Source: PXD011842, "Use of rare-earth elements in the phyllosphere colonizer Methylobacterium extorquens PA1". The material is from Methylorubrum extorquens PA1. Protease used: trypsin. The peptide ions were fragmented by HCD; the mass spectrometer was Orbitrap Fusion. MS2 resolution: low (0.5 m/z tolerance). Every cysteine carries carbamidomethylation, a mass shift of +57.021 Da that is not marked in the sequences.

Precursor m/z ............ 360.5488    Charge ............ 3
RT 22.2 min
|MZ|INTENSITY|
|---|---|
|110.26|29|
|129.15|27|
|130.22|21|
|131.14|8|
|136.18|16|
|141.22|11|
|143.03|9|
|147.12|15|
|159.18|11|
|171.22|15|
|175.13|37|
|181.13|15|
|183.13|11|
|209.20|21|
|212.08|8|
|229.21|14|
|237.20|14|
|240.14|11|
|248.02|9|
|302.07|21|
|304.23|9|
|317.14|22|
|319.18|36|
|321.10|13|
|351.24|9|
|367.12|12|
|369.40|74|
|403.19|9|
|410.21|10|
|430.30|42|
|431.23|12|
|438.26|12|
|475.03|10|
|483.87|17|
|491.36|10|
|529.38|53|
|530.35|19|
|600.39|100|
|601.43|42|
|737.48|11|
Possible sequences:
1. LGTAHAVLAAR, 99%
Elemental formula: C47H82N16O13 | Monoisotopic mass: 1078.6247 Da | Precursor error: -0.1 ppm | Intensity explained: 54% | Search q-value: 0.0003 | Neutral mass: 1078.625 Da
Ion assignments: 159.18 = y3++, 171.22 = b2, 175.13 = y1, 317.14 = y3, 369.40 = y7++, 430.30 = y4, 431.23 = y4 isotope, 483.87 = y10++, 529.38 = y5, 530.35 = y5 isotope, 600.39 = y6, 601.43 = y6 isotope, 737.48 = y7